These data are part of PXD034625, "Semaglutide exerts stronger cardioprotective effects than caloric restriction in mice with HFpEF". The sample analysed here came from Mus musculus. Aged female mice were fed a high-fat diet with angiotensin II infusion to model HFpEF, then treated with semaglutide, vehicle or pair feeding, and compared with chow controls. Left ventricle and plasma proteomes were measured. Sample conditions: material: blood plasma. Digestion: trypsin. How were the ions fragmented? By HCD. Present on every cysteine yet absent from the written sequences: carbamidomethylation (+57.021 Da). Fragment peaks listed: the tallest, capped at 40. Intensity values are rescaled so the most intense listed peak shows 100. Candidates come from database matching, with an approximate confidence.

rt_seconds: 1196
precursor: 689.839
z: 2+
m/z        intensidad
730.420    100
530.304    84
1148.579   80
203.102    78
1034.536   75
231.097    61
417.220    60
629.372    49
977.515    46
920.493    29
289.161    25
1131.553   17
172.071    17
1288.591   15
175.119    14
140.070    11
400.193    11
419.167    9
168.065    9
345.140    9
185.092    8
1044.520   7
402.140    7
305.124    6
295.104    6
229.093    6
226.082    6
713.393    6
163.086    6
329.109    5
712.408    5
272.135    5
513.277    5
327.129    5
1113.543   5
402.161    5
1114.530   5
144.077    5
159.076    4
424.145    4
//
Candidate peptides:
1. TENGGW(+3.99)TVIQNR (0.90)
Calculated mass: 1377.6637 Da; Cleavages seen: 10 of 11; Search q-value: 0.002; Organism: Mus musculus; Precursor neutral mass: 1377.663 Da; Order not shown by the fragments: T1-E2
Annotated peaks: 175.119: y1, 289.161: y2, 417.220: y3, 530.304: y4, 629.372: y5, 730.420: y6, 920.493: y7, 977.515: y8, 1034.536: y9, 1148.579: y10, 231.097: b2, 345.140: b3, 402.161: b4, 272.135: y2-17, 400.193: y3-17, 513.277: y4-17, 712.408: y6-18, 713.393: y6-17, 1131.553: y10-17, 327.129: b3-18, 203.102: a2, 144.077: int(NG-28), 172.071: int(NG), 229.093: int(NGG), 305.124: int(GGW(+3.99)), 419.167: int(NGGW(+3.99))